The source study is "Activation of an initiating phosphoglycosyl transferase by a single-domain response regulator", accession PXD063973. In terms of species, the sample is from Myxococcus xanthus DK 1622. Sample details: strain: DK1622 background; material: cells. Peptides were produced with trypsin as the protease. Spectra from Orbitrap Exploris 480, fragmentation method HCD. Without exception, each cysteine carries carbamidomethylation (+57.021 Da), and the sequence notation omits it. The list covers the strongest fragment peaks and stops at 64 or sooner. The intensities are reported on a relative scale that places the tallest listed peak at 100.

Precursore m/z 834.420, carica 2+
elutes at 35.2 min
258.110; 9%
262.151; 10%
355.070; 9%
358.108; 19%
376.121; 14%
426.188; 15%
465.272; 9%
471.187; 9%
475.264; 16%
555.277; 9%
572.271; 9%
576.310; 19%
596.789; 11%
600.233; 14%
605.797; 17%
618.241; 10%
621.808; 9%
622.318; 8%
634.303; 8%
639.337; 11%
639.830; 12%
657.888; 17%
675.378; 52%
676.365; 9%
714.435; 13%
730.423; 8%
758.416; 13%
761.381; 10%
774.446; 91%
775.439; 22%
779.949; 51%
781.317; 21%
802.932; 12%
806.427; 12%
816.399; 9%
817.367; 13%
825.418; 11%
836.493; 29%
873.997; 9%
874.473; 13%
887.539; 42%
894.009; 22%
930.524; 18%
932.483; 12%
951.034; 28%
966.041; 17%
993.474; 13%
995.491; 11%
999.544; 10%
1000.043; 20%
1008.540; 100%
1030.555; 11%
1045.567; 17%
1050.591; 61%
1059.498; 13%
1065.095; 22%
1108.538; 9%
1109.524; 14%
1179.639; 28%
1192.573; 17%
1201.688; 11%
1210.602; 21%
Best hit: EMDLEYIVVTSVNR (99%)
PTMs: none
Molecular formula: C72H118N18O25S
Calculated mass: 1666.8236 Da
Matched intensity: 36%
Source protein: Lipoyl synthase (lipA, Q1D4N0)
Protein's organism: Myxococcus xanthus
Residues the ladder does not order: E1-D3, S11-R14
Identified fragments:
475.264 → y4+
576.310 → y5+
675.378 → y6+
774.446 → y7+
887.539 → y8+
1050.591 → y9+
1179.639 → y10+
376.121 → b3+
618.241 → b5+
781.317 → b6+
993.474 → b8+
761.381 → y13-NH3++
358.108 → b3-H2O+
471.187 → b4-H2O+
600.233 → b5-H2O+
825.418 → p-H2O++